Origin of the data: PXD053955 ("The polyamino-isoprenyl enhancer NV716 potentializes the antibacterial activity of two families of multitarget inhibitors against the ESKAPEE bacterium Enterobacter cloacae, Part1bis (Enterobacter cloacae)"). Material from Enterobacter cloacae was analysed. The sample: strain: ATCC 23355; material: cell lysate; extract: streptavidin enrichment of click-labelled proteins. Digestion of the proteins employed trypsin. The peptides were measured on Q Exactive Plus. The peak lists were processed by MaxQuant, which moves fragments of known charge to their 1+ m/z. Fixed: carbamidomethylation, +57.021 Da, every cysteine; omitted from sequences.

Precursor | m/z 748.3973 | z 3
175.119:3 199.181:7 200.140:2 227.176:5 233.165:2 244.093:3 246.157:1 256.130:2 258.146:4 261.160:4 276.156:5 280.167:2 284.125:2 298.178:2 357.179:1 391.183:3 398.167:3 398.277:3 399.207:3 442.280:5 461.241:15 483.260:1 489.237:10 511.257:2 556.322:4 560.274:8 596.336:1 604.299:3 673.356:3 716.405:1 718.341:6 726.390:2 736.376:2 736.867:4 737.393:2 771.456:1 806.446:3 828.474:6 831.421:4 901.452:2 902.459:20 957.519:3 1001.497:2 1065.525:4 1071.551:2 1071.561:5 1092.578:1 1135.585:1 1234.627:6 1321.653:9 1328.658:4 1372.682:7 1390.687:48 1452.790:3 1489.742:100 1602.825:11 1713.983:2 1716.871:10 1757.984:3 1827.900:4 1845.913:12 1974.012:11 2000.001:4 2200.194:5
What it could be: {"LLK[Carbamyl]ENLPASYNEGSKNPVAR": "90%"}
PTMs: carbamylation on K3; Theoretical neutral mass: 2242.1706 Da; Share of listed intensity explained: 50%; Backbone bonds with an ion: 15 of 19
Peak identities: 175.12 -> y(1) | 199.18 -> a(2) | 227.18 -> b(2) | 244.09 -> internal EN | 246.16 -> y(2) | 256.13 -> internal PAS | 357.18 -> internal ENL | 398.28 -> b(3) | 442.28 -> y(4) | 556.32 -> y(5) | 736.38 -> y(14)-H2O++ | 736.87 -> b(13)++ | 771.46 -> y(7) | 828.47 -> y(8) | 901.45 -> b(16)++ | 957.52 -> y(9) | 1071.55 -> y(10) | 1234.63 -> y(11) | 1321.65 -> y(12) | 1489.74 -> y(14) | 1602.83 -> y(15) | 1716.87 -> y(16) | 1827.90 -> y(17)-H2O | 1845.91 -> y(17) | 2000.00 -> y(18)-NH3